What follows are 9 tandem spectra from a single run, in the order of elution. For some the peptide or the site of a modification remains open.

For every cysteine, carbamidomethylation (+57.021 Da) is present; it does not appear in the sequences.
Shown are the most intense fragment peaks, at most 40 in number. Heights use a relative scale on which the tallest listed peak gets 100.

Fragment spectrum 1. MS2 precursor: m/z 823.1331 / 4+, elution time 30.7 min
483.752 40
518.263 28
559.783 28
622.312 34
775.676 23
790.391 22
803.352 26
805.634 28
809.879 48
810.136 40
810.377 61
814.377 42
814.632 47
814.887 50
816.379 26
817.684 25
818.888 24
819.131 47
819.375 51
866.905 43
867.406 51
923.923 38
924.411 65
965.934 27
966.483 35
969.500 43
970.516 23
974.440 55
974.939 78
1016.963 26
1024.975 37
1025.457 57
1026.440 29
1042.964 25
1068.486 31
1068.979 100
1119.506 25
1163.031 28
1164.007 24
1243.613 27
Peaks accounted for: 483.75 b9++ | 518.26 b10-H2O++ | 622.31 y10++ | 818.89 prec-NH3++++ | 923.92 y16++ | 965.93 y17-NH3++ | 966.48 b9+ | 969.50 y8+ | 974.44 y17++ | 974.94 y17++ M+1 | 1024.98 y18++ | 1068.49 y19++ | 1243.61 y10+
Leading candidate: ENKHTTIAASTSTTDTSDANHHPTTEHEKK - 60%

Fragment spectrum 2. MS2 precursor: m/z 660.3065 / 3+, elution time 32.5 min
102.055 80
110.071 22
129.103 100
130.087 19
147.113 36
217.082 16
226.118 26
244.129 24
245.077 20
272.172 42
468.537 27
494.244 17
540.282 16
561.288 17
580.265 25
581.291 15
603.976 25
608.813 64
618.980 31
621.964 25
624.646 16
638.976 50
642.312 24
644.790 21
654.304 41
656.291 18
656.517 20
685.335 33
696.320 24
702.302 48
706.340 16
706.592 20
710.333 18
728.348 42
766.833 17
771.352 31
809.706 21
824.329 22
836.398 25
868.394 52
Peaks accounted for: 102.06 imm E | 129.10 y1-H2O+ | 130.09 y1-NH3+ | 147.11 y1+ | 226.12 b2-H2O+ | 244.13 b2+ | 494.24 y8++ | 581.29 y5+ | 621.96 y16+++ | 638.98 prec-CH4SO+++ | 654.30 prec-H2O+++ | 696.32 y6+ | 836.40 y15-CH4SO++ | 868.39 y15++
Leading candidate: DKTM[+15.9949]EKGGEYKDYAAEK - 90%
Molecular formula: C84H131N21O32S

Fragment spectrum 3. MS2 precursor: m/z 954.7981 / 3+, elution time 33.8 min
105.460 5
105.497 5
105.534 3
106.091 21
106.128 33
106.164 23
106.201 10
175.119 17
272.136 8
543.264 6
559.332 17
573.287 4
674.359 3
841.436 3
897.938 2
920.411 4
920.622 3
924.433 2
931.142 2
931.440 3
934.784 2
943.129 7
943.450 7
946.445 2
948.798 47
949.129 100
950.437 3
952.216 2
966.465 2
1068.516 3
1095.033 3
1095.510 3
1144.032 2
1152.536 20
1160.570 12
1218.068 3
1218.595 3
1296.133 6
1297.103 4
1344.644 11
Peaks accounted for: 175.12 y1+ | 272.14 b2+ | 543.26 b4+ | 559.33 y4+ | 573.29 b10++ | 674.36 y5+ | 897.94 b15++ | 948.80 prec-H2O+++ | 949.13 prec-NH3+++ | 950.44 y15-H2O++ | 966.47 b16++ | 1068.52 y8+ | 1095.03 b18++ | 1144.03 b19-NH3++ | 1152.54 b19++ | 1160.57 y19++ | 1218.07 y20++ | 1296.13 y21++ | 1344.64 b22++
Leading candidate: RDRDFGVVAEQQQQHHQEDQQKR - 90%
Molecular formula: C117H184N44O41

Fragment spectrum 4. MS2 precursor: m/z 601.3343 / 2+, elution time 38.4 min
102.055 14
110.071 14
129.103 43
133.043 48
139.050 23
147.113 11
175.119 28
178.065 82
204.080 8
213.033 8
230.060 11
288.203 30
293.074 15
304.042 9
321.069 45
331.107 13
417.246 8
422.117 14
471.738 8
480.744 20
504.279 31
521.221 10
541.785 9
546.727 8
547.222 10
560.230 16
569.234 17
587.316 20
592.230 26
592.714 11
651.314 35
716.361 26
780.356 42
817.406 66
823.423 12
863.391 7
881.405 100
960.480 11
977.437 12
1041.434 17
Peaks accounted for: 102.06 imm E | 110.07 imm H | 129.10 y1-H2O+ | 147.11 y1+ | 471.74 y8-H2O++ | 480.74 y8++ | 823.42 y7+ | 960.48 y8+
Leading candidate: KLHTFEEVAK - 90%
Molecular formula: C55H88N14O16
Probably mixed in: CCTEM[+15.9949]SELR/2 at m/z 601.24, with 175.12 y1+ | 288.20 y2+ | 321.07 b2+ | 417.25 y3+ | 422.12 b3+ | 504.28 y4+ | 651.31 y5+ | 780.36 y6+ | 881.41 y7+ | 1041.43 y8+

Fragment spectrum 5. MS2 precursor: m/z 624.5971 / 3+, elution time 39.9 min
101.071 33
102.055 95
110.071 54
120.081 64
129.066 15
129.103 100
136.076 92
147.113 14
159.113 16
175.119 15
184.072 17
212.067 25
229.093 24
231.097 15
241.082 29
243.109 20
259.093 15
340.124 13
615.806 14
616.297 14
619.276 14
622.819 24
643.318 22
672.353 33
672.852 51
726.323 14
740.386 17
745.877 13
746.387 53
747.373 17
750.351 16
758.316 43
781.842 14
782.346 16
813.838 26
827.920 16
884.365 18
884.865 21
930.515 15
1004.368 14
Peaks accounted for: 101.07 imm Q | 102.06 imm E | 110.07 imm H | 120.08 imm F | 212.07 b2-NH3+ | 229.09 b2+ | 243.11 y2+ | 340.12 b3-NH3+ | 726.32 y13-CH4SO++ | 758.32 y13++ | 813.84 y14-NH3++ | 1004.37 y8+
Leading candidate: NNQGGFHLNQM[+15.9949]EQDHS - 90%
Molecular formula: C75H110N26O29S

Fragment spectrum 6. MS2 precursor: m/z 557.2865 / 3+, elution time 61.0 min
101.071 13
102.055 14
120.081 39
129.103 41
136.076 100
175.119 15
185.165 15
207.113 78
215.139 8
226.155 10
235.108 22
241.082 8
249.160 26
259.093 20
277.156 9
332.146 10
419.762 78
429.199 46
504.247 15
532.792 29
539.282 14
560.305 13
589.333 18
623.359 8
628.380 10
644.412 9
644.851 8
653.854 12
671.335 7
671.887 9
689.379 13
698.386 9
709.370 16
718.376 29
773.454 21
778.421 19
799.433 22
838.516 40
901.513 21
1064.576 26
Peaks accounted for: 101.07 imm Q | 102.06 imm E | 136.08 imm Y | 175.12 y1+ | 207.11 a2+ | 235.11 b2+ | 241.08 int EE-H2O | 249.16 int IY-CO | 259.09 int EE | 277.16 int IY | 532.79 y8++ | 589.33 y9++ | 644.41 y5+ | 644.85 y10-H2O++ | 653.85 y10++ | 709.37 y11-H2O++ | 718.38 y11++ | 773.45 y6+ | 901.51 y7+ | 1064.58 y8+
Leading candidate: AYEEIYQEDLIKR - 99%
Molecular formula: C75H116N18O25

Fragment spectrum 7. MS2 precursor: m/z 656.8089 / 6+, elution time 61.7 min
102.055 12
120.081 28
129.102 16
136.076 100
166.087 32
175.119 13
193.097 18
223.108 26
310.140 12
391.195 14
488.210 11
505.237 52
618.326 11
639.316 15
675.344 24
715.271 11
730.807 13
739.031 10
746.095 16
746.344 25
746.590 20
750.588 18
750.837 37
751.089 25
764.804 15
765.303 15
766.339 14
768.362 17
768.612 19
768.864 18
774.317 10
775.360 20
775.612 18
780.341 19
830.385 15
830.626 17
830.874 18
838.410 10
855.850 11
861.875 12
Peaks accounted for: 136.08 imm Y | 175.12 y1+ | 193.10 a2+ | 391.20 y3+ | 488.21 y4-NH3+ | 505.24 y4+ | 618.33 y5+ | 675.34 y6+ | 730.81 b14++ | 780.34 b15++ | 838.41 y7+ | 861.88 b16++
Leading candidate: GYDGDTNKQHDATGVYPGIDIGRDHGTTGVYGLNTDR - 90%
Molecular formula: C166H251N51O61

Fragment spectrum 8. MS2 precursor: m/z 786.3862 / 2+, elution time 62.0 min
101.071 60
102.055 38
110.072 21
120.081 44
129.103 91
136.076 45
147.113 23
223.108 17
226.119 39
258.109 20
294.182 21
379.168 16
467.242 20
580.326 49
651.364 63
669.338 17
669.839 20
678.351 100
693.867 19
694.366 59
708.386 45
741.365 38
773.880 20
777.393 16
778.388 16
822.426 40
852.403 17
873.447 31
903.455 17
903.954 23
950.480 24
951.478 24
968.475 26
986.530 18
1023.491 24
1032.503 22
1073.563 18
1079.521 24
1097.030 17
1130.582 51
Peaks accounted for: 101.07 imm Q | 102.06 imm E | 258.11 int AGE | 669.84 y13-NH3++ | 678.35 y13++ | 873.45 y8+ | 986.53 y9+ | 1073.56 y10+ | 1130.58 y11+
Leading candidate: DTPQGSIEALQAGER - 90%
Molecular formula: C64H106N20O26
Probably mixed in: RFYLAGNQEQEFLKYQQEQGGHQSQK/4 at m/z 786.13, with 147.11 y1+ | 467.24 b3+ | 580.33 b4+ | 651.36 b5+ | 708.39 b6+ | 741.37 y7+ | 822.43 b7+

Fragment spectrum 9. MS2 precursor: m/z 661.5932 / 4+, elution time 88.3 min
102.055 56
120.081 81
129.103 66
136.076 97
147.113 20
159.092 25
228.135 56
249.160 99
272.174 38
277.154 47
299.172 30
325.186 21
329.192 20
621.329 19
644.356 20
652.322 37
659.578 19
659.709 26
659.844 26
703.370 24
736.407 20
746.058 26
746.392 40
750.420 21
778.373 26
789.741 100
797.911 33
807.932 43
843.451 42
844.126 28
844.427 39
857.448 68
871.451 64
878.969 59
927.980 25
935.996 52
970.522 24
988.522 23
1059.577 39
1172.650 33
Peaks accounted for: 102.06 imm E | 136.08 imm Y | 249.16 a2+ | 272.17 y2+ | 277.15 b2+ | 329.19 y3+ | 621.33 y12++ | 746.06 y21+++ | 746.39 y21+++ M+1 | 789.74 y22+++ | 857.45 y8+ | 970.52 y9+
Leading candidate: LYMEARPLEEGLAEAIDDGKIGPR - 90%
Molecular formula: C115H187N31O38S

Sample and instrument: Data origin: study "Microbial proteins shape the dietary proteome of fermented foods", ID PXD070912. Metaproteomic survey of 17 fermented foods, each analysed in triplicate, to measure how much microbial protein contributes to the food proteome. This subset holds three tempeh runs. Experimental condition: material: tempeh; extract: SDS lysate, S-Trap tryptic peptides. Proteolysis was carried out with trypsin. Fragmentation by HCD; spectra measured on Orbitrap Exploris 480.